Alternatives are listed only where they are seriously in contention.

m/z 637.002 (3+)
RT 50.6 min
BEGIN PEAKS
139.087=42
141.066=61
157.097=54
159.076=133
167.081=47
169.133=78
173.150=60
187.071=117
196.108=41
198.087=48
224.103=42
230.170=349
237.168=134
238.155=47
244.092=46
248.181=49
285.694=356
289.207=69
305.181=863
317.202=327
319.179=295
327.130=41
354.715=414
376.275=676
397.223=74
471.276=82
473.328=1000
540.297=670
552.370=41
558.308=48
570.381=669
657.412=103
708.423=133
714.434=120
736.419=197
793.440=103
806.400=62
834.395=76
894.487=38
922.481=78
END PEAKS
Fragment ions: y(1) = 376.275; y(2) = 473.328; y(2)^2 = 237.168; y(3) = 570.381; y(3)^2 = 285.694; y(3)-H2O = 552.370; b(6)-H2O = 736.419; whole tag = 230.170
Suggested sequence: [TMT6plex]-GPGAELDVQY[Phospho]PPK[TMT6plex]
Probability correct: 0.90
Mods: a TMT 6/10/11-plex tag on the N-terminus, phosphorylation on Y10 and a TMT 6/10/11-plex tag on K13
Elemental formula: C78[13C]8H136N17[15N]2O27P
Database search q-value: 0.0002
Source protein: B-cell receptor CD22 (CD22, P20273)
Position in protein: 408-420
Neutral mass: 1907.984 Da

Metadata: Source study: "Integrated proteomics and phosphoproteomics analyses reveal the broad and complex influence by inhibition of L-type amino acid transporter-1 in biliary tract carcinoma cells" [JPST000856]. The sample was sourced from Homo sapiens. Sample details: strain: HuCCT1; material: biliary tract cancer cells; extract: IMAC phosphopeptide enrichment. Enzyme used for proteolysis: trypsin. Note that the instrument was Q Exactive.